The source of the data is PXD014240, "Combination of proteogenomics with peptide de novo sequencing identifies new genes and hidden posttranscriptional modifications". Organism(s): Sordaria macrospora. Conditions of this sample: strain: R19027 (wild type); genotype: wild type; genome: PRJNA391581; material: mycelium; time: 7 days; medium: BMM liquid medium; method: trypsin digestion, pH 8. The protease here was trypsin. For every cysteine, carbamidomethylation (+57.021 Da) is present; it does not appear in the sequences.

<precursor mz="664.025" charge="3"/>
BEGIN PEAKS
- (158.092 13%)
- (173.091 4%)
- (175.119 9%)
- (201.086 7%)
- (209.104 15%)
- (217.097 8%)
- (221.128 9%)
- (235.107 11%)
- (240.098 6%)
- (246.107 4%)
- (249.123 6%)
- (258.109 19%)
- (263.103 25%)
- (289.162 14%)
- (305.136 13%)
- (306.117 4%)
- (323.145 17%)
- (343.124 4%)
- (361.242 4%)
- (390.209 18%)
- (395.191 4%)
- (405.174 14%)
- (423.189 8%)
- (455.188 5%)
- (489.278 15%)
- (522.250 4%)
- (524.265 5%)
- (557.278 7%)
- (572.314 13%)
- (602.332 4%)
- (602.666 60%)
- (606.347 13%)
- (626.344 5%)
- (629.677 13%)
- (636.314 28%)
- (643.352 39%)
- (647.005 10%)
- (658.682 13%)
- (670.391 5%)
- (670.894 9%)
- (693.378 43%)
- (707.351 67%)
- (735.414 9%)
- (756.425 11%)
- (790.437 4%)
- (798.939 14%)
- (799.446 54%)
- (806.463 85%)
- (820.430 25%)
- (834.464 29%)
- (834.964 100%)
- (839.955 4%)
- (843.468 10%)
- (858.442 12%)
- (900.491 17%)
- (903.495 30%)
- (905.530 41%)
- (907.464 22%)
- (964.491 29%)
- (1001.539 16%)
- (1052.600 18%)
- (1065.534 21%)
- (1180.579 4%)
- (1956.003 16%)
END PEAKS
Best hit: NAHAQEVLLRPEGITWR
Match probability: 0.90
Chemical formula: C88H140N28O25 | Share of listed intensity explained: 12% | Measured neutral mass: 1989.053 Da
Fragment annotation: 175.119 = y1; 858.442 = y7; 670.391 = y11 2+; 798.939 = y13 2+; 834.464 = y14 2+; 602.332 = y15 3+; 323.145 = b3; 522.250 = b5; 790.437 = y13-NH3 2+; 305.136 = b3-H2O; 306.117 = b3-NH3; 606.347 = b11-H2O 2+; 158.092 = a2
Probable co-eluting peptide: FDTGSIAM(ox)VTGGR, charge 2, m/z 664.32; its peaks: 263.103 = b2; 289.162 = y3; 390.209 = y4; 489.278 = y5; 636.314 = y6; 707.351 = y7; 820.430 = y8; 907.464 = y9; 1065.534 = y11